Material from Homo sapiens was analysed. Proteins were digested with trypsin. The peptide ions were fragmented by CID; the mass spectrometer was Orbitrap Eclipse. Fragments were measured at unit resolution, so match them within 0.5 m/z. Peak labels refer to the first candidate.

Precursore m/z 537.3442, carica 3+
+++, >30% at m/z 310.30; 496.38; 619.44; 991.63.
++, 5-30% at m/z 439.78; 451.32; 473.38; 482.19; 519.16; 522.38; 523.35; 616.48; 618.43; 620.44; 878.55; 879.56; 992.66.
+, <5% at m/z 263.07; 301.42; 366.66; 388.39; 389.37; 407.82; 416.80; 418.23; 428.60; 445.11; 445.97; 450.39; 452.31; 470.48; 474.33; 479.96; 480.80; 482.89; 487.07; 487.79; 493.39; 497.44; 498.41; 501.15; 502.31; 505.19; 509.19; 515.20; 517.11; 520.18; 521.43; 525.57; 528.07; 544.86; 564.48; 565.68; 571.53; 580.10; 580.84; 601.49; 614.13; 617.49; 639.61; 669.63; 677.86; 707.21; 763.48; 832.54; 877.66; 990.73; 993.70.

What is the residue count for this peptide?
9 amino acid residues.

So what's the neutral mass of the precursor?
By the relation M = (m/z − 1.00728) × 3, M is 1609.011 Da.

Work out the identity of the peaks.
y3²⁺ (310.30), b5²⁺ (439.78), y1 (451.32), y1 isotope (452.31), b6²⁺ (496.38), y2 (522.38), y2 isotope (523.35), b3 (616.48), b3 isotope (617.49), y3 (619.44), y3 isotope (620.44), b5 (878.55), b5 isotope (879.56), b6 (991.63), b6 isotope (992.66)

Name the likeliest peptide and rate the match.
[+304.2071]-VLVFDIPAK[+304.2071]
Probability correct: 99%
Close rivals: none in contention

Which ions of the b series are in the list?
b3, b5 and b6.

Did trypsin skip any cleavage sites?
No missed cleavages.

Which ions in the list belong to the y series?
y1, y2 and y3.